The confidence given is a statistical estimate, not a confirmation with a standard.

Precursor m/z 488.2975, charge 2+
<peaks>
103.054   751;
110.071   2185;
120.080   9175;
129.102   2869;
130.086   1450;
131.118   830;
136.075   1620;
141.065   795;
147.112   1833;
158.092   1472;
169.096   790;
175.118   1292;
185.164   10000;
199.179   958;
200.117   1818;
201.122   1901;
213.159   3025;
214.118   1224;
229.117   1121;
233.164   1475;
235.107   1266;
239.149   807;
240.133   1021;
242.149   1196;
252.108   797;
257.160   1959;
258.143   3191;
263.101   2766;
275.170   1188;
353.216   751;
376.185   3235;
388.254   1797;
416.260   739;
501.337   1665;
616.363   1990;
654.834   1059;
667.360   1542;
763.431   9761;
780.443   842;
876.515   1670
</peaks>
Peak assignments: 147.112 (y_1 +K); 275.170 (y_2 +Q); 388.254 (y_3 +L); 501.337 (y_4 +I); 616.363 (y_5 +D); 763.431 (y_6 +F); 876.515 (y_7 +L); 213.159 (b_2 +VL); 129.102 (y_1-18); 130.086 (y_1-17); 257.160 (y_2-18); 258.143 (y_2-17); 185.164 (a_2); 201.122 (int(DI-28)); 229.117 (int(DI)); 235.107 (int(FD-28)); 242.149 (int(LQ)); 263.101 (int(FD)); 376.185 (int(LFD)); 120.080 (immonium F)
Best candidate: VLFDILQK
Posterior probability: 99%
Formula: C47H78N10O12; Error: +0.4 ppm; Intensity explained: 73%; Bond coverage: 7 of 7; Protein's organism: Brugia malayi; Order taken from the database: none

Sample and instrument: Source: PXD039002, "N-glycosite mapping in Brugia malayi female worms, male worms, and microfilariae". The sample was sourced from Brugia malayi. Worm lysis in SDS/DTT, FASP trypsin digestion, optional Fbs1-GYR N-glycopeptide enrichment, PNGase F deglycosylation in 18O water; nanoLC C18 (Aurora 25 cm) 180 min gradient, Q Exactive, top-10 stepped-energy HCD, technical triplicates. Conditions of this sample: material: microfilariae; time: microfilariae; treatment: PNGase F deglycosylation in 18O water; extract: total tryptic peptides (no enrichment). Digestion of the proteins employed trypsin. Acquired on Q Exactive with HCD.